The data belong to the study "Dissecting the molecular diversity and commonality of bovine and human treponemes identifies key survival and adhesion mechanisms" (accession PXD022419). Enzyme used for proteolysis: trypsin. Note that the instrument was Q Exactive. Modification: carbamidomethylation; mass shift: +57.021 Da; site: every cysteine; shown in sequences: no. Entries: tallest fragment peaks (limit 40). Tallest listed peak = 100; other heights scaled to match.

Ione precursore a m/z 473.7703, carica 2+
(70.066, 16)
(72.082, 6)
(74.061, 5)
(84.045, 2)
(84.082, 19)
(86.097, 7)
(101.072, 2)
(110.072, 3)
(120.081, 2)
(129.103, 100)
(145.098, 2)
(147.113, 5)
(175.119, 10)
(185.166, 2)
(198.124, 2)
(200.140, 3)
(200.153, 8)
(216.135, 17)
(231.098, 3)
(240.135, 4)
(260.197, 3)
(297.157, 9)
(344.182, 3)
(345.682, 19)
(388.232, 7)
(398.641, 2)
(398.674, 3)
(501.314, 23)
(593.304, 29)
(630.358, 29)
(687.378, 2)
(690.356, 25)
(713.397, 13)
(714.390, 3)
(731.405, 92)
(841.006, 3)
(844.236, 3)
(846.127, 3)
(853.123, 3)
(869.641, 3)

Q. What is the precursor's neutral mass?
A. First m/z − 1.00728, then × 2: 945.526 Da.

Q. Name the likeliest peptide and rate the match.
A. SKTELVNR - 0.99

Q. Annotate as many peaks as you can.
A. 175.12 y1, 388.23 y3, 501.31 y4, 630.36 y5, 731.41 y6, 216.14 b2, 713.40 y6-H2O, 198.12 b2-H2O, 231.10 internal-TE, 344.18 internal-TEL, 72.08 imm V, 74.06 imm T, 84.05 imm E-H2O, 84.08 imm K-NH3, 86.10 imm L/I